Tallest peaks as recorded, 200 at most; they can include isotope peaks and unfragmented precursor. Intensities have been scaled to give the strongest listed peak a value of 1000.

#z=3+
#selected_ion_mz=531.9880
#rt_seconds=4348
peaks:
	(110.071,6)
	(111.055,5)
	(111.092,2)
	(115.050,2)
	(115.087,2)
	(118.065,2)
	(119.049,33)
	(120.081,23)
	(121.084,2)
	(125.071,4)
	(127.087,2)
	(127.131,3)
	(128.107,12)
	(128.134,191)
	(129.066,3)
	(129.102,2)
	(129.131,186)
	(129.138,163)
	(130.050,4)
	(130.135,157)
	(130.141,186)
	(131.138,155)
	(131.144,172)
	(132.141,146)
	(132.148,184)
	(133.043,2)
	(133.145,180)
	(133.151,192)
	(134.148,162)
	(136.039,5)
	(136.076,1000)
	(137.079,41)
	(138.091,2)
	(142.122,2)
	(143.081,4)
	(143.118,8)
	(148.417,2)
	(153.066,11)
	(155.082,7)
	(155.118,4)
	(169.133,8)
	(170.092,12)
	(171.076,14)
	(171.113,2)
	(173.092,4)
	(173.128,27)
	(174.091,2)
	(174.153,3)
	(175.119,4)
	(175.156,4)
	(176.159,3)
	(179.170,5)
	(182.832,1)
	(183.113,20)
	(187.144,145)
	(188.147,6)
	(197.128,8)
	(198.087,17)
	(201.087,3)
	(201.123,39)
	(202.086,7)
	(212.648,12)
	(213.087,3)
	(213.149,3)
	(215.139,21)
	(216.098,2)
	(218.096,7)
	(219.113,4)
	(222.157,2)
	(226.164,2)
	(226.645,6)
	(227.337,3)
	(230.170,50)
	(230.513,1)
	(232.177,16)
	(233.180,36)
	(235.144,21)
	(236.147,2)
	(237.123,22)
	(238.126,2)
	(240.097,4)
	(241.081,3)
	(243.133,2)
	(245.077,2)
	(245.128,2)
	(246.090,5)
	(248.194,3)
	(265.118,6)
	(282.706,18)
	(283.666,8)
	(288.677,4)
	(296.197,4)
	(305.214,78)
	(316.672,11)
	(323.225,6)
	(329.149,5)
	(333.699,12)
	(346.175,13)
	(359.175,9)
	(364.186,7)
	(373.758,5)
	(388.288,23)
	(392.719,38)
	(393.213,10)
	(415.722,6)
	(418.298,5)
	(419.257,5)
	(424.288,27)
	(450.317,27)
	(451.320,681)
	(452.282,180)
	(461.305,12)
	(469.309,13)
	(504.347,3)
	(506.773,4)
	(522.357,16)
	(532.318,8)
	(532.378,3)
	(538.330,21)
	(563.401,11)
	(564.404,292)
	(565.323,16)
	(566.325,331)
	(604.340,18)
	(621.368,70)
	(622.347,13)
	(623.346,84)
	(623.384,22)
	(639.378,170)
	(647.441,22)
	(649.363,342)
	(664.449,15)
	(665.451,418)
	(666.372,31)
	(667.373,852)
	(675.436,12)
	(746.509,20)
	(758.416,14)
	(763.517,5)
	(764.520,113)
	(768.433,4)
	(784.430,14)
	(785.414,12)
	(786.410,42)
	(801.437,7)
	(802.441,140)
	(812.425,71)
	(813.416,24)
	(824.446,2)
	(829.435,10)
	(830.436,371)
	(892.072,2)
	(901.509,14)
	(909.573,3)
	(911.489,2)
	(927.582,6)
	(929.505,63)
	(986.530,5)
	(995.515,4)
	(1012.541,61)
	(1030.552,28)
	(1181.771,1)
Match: (+304.21)-FNTYVTLK(+304.21)
How sure: 99%
Precursor error: -0.1 ppm
Bond coverage: 7 of 7
Peak identities: 136.076 -> imm Y | 667.373 -> b3 | 451.320 -> y1 | 665.451 -> y3 | 830.436 -> b4 | 649.363 -> b3-H2O | 566.325 -> b2 | 564.404 -> y2 | 133.151 -> reporter ion | 128.134 -> reporter ion | 129.131 -> reporter ion | 130.141 -> reporter ion | 132.148 -> reporter ion | 452.282 -> b1 | 133.145 -> reporter ion | 131.144 -> reporter ion | 639.378 -> a3 | 129.138 -> reporter ion | 134.148 -> reporter ion | 130.135 -> reporter ion | 131.138 -> reporter ion | 132.141 -> reporter ion | 187.144 -> internal-TL-CO | 802.441 -> a4 | 764.520 -> y4 | 305.214 -> whole tag | 812.425 -> b4-H2O | 929.505 -> b5 | 1012.541 -> b6-H2O | 137.079 -> imm Y M+1 | 201.123 -> internal-VT | 1030.552 -> b6 | 424.288 -> a1 | 173.128 -> internal-VT-CO | 813.416 -> b4-NH3 | 120.081 -> imm F | 647.441 -> y3-H2O | 237.123 -> internal-TY-CO | 215.139 -> internal-TL | 538.330 -> a2 | 183.113 -> internal-VT-H2O | 746.509 -> y4-H2O | 282.706 -> y2^2+ | 198.087 -> internal-NT-H2O | 901.509 -> a5 | 346.175 -> internal-TYV-H2O | 197.128 -> internal-TL-H2O | 364.186 -> internal-TYV | 188.147 -> internal-TL-CO M+1 | 927.582 -> y5 | 265.118 -> internal-TY | 373.758 -> y4-H2O^2+ | 909.573 -> y5-H2O | 127.131 -> reporter ion | 238.126 -> internal-TY-CO M+1 | 911.489 -> b5-H2O | 226.164 -> y1^2+ | 216.098 -> internal-NT | 121.084 -> imm F M+1

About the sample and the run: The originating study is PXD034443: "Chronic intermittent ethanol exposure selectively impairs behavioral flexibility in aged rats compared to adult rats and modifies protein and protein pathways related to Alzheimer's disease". The material is from Rattus norvegicus. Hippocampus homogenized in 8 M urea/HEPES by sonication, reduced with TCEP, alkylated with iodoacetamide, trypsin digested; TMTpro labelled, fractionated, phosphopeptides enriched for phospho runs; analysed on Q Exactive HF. Experimental condition: material: hippocampus; time: aged (70 weeks old at start); tmt mix: ethanol gavage and water gavage rats; fraction: 20. The enzyme used for digestion was trypsin. Acquisition instrument: Q Exactive HF.